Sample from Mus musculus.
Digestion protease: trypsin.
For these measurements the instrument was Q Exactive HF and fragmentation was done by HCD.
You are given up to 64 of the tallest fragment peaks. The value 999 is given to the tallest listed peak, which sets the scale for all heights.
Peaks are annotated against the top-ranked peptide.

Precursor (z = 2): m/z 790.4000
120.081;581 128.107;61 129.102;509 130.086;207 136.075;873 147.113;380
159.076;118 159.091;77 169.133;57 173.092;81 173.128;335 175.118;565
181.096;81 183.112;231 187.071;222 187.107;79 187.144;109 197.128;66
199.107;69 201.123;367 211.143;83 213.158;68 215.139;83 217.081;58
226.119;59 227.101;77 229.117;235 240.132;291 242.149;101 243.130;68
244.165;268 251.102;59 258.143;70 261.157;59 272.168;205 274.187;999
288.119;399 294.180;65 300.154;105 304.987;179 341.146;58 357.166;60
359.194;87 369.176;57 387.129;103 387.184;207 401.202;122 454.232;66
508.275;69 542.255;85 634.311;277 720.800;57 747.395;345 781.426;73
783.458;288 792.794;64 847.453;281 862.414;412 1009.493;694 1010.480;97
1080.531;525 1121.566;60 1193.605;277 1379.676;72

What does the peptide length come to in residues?
Length: 15 residues.

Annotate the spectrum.
120.08 -> Imm-F; 159.08 -> int TG; 173.13 -> a2+; 175.12 -> y1+; 183.11 -> b2-H2O+; 187.07 -> int GE; 201.12 -> b2+; 215.14 -> int EL-CO; 229.12 -> int DI; 240.13 -> b3-H2O+; 243.13 -> int EL; 258.14 -> b3+; 274.19 -> y2+; 288.12 -> int TGE; 300.15 -> int GEL; 369.18 -> b4-H2O+; 387.18 -> b4+; 401.20 -> int TGEL; 634.31 -> y6+; 747.40 -> y7+; 862.41 -> y8+; 1009.49 -> y9+; 1080.53 -> y10+; 1193.61 -> y11+; 1379.68 -> y13+

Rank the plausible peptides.
VTGELAFDISSADVR
Est. probability: 0.99
Not ruled out: none

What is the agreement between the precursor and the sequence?
Theoretical m/z = 790.4018, thus error = -2.2 ppm.

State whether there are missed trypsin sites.
No missed cleavages.

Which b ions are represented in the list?
b2, b3 and b4.

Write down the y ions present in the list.
y1, y2, y6, y7, y8, y9, y10, y11 and y13.